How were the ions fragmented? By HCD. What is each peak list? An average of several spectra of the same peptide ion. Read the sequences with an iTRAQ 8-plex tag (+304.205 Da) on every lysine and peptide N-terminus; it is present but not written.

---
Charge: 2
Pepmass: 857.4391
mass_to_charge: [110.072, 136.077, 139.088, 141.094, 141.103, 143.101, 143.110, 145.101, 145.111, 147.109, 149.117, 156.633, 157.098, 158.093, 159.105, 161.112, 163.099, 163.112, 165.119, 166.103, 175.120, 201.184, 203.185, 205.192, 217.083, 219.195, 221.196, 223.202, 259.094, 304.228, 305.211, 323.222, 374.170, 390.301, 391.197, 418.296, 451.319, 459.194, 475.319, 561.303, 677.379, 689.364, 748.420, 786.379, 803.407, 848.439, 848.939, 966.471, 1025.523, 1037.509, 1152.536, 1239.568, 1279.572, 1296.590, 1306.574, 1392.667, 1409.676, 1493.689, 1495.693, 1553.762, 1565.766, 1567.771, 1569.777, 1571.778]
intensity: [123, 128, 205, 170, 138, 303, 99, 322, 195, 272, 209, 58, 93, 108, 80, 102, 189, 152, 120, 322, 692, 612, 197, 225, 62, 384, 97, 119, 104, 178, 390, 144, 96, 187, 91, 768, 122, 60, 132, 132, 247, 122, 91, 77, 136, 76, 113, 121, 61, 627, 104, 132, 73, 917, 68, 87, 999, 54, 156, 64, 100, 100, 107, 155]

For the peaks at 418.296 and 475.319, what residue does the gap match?
The spacing of 57.023 matches glycine (G), whose residue mass is 57.021.

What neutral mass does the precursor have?
The value is 1712.864 Da, the product of (m/z − 1.00728) and 2.

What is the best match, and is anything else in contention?
IGSDAYNQGLSER, probability 0.99

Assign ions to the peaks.
1296.590 [y12], 418.296 [b1], 175.120 [y1], 1037.509 [y9], 305.211 [cleaved tag], 677.379 [b4], 390.301 [a1], 803.407 [y7], 561.303 [y5], 475.319 [b2], 1239.568 [y11], 136.077 [imm(Y)], 689.364 [y6], 966.471 [y8], 848.939 [precursor-NH3++], 158.093 [y1-NH3], 1152.536 [y10], 374.170 [y3-NH3], 391.197 [y3], 748.420 [b5], 786.379 [y7-NH3], 848.439 [precursor-H2O++], 1279.572 [y12-NH3], 217.083 [int. SE], 1025.523 [b7]

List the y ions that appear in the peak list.
y1, y3, y5, y6, y7, y8, y9, y10, y11 and y12.